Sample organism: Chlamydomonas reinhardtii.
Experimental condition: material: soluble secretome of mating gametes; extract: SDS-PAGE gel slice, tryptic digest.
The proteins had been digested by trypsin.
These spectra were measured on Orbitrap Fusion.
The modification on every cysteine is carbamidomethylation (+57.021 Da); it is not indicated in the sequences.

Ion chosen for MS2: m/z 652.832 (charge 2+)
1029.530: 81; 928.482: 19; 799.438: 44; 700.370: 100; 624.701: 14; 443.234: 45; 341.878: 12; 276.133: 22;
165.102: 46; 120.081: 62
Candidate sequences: {"FQTEVGSLPGGGR": "90%"}
Mods: none
Theoretical neutral mass: 1303.6521 Da
Bonds covered: 5 of 12
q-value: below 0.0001
Observed mass: 1303.649 Da
Peak annotations: y(8) (700.370), y(11) (1029.530), imm(F) (120.081), y(5) (443.234), y(9) (799.438), b(2) (276.133), y(10) (928.482)